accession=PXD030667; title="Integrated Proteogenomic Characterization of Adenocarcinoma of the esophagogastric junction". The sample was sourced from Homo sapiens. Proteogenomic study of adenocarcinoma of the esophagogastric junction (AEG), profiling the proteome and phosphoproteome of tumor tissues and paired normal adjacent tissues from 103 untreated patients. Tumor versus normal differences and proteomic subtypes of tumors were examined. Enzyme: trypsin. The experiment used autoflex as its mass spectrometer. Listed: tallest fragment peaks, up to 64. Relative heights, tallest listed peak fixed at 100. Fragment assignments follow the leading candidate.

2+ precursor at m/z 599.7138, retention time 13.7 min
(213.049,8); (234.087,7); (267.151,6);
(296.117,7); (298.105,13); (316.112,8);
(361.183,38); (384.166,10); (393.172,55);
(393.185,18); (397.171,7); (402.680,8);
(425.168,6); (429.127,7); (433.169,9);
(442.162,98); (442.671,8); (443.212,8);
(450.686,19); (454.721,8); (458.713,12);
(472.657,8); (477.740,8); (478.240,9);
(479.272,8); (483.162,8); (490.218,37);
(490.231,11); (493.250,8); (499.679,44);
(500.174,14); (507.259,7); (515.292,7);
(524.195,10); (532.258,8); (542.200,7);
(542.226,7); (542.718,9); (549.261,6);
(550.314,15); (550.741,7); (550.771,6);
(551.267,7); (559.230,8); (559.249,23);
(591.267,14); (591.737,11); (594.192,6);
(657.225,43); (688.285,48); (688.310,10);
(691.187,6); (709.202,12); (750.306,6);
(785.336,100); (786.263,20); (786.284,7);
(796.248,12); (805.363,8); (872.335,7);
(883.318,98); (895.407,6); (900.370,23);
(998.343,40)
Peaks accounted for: 785.336 is y7-H3PO4+ | 883.318 is y7+ | 442.162 is y7++ | 393.172 is y7-H3PO4++ | 688.285 is y6-H3PO4+ | 499.679 is y8++ | 657.225 is y5+ | 998.343 is y8+ | 361.183 is y3+ | 559.249 is y5-H3PO4+ | 900.370 is y8-H3PO4+ | 786.263 is y6+ | 450.686 is y8-H3PO4++ | 298.105 is b3-H2O+ | 709.202 is b6+ | 490.231 is y4+ | 524.195 is b5-H2O+ | 316.112 is b3+ | 542.200 is b5+ | 691.187 is b6-H2O+
Peptide call: EADPES(ph)EADR
Reliability: 0.99
Not ruled out: none
Precursor mass error: -4.7 ppm | Explained intensity: 64% | Cleavages seen: 6 of 9 | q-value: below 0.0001 | Protein: Golgi integral membrane protein 4 (GOLIM4, O00461) | Measured neutral mass: 1197.413 Da